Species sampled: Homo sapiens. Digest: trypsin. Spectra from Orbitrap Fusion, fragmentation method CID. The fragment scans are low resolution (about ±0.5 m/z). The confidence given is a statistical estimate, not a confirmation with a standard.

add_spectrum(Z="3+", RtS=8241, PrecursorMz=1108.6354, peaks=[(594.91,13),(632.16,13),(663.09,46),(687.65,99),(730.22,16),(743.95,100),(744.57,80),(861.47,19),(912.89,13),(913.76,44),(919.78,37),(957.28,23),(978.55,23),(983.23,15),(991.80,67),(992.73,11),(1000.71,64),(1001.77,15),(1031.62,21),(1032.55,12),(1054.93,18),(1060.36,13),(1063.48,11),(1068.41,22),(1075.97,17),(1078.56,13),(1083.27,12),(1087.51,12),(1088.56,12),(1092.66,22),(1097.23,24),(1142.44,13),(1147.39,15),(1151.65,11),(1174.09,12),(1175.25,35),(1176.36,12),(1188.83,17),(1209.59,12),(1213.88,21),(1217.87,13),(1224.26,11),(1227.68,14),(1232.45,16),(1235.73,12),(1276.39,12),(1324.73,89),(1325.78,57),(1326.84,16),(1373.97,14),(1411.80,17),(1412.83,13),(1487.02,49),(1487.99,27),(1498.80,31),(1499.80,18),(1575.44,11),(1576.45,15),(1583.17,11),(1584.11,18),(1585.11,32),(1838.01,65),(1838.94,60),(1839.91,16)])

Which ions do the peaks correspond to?
861.47 = y7; 1031.62 = y9; 1227.68 = y11; 1324.73 = y12; 663.09 = y12(2+); 1411.80 = y13; 1498.80 = y14; 1838.01 = y17; 919.78 = y17(2+); 1174.09 = y22(2+); 978.55 = b3; 1188.83 = b5; 594.91 = b5(2+); 1373.97 = b7; 687.65 = b7(2+); 1487.02 = b8; 743.95 = b8(2+); 1584.11 = b9; 913.76 = b11(2+); 957.28 = b12(2+); 1000.71 = b13(2+); 1147.39 = b16(2+); 1232.45 = b18(2+); 1575.44 = b24(2+); 1209.59 = y11-H2O; 991.80 = b13-H2O(2+); 1217.87 = a6; 1032.55 = y9 isotope; 1325.78 = y12 isotope; 1412.83 = y13 isotope; 1487.99 = b8 isotope; 1499.80 = y14 isotope; 1838.94 = y17 isotope

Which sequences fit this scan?
(tmtpro)-LK(tmtpro)QPIGQIPLESSPPVGLSIEEVER - very high

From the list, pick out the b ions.
b3, b5, b7, b8, b9, b11, b12, b13, b16, b18 and b24.

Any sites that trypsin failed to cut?
1 in total, after K2.

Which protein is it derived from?
Protocadherin Fat 4 (FAT4, Q6V0I7), residues 4770 to 4794.

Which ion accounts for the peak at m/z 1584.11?
m/z 1584.11 is labelled b9, which refers to the first 9 residues (LKQPIGQIP), charge 1+.